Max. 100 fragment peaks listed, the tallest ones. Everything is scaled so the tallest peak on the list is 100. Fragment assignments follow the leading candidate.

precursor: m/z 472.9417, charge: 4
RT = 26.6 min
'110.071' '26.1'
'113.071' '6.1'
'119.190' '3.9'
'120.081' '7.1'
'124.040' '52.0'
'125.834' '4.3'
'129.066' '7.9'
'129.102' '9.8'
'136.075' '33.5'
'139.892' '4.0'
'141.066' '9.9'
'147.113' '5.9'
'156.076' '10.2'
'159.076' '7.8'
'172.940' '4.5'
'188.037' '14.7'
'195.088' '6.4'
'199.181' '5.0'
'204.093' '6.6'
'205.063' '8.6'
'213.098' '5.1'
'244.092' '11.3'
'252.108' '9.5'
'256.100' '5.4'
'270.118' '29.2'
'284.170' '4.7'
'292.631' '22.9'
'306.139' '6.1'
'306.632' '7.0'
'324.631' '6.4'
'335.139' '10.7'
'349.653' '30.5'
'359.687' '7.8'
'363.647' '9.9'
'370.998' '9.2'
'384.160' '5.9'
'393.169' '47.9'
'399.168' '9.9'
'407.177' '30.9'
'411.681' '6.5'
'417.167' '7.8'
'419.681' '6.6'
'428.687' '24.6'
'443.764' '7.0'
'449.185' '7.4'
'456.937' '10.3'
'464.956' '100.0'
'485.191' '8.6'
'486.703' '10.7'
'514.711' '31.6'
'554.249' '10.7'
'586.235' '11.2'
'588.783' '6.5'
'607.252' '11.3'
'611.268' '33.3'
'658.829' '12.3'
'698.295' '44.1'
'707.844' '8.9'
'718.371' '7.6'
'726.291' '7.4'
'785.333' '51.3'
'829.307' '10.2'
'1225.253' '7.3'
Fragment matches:
156.076,y1 +H
213.098,y2 +G
270.118,y3 +G
407.177,y4 +H
204.093,y4++
554.249,y5 +F
611.268,y6 +G
306.139,y6++
698.295,y7 +S
349.653,y7++
785.333,y8 +S
393.169,y8++
428.687,y9++ +A
514.711,y11++ +GD
607.252,y14++ +GGA
205.063,b2 +GM[Oxidation]
195.088,y2-H2O
252.108,y3-H2O
384.160,y8-H2O++
419.681,y9-H2O++
141.066,b2-CH4SO
449.185,b6-CH4SO
726.291,b9-CH4SO
456.937,prec-CH4SO++++
129.066,GA internal
159.076,AS internal
244.092,AGD internal
110.071,H immonium
120.081,F immonium
136.075,Y immonium
Sequence: GM[Oxidation]GGHGYGGAGDASSGFHGGH
Confidence in the match: firm
Mods: oxidation on M2 | Formula: C77H105N27O28S | Precursor error: +1.8 ppm | Bonds covered: 12 of 20 | Protein: Heterogeneous nuclear ribonucleoprotein H3 (HNRNPH3, P31942) | Observed mass: 1887.738 Da | Order taken from the database: G1-M2, G3-Y7, G8-A10, G11-D12

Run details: Taxon: Homo sapiens. Acquired with HCD fragmentation.